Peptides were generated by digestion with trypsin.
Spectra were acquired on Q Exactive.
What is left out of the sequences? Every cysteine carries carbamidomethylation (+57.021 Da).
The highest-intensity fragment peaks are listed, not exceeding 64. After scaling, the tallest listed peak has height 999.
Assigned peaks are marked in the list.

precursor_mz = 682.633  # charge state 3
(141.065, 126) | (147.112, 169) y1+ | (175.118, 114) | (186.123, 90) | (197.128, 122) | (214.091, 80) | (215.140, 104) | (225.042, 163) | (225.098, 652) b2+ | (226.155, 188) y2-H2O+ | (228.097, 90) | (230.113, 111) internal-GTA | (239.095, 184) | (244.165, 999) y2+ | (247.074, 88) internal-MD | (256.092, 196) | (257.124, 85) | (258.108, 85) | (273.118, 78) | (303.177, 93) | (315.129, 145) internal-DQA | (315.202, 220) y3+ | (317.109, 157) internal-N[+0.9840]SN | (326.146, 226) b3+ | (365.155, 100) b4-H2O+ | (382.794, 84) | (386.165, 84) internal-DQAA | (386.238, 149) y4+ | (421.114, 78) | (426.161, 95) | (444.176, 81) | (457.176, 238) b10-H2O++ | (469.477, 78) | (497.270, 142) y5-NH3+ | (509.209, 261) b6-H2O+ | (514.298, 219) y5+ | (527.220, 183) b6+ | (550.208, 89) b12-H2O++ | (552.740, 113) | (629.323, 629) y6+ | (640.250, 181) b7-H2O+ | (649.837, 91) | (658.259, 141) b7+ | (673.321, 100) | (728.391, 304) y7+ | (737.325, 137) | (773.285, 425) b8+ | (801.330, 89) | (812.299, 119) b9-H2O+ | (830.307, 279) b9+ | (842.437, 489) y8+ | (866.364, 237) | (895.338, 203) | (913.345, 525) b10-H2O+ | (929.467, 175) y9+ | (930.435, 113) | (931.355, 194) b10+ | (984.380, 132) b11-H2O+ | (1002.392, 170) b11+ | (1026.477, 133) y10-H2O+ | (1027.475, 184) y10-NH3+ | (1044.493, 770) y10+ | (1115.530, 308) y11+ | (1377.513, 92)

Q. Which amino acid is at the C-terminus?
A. Lysine, i.e. K.

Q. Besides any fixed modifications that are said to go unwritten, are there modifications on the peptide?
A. Yes, it carries deamidation on N12.

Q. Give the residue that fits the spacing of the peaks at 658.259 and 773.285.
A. They sit 115.026 apart, and that matches aspartate (D) (residue mass 115.027).

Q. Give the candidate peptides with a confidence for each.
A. SHTGGSMDGTAN[+0.9840]SNVDQAAPK, probability 0.95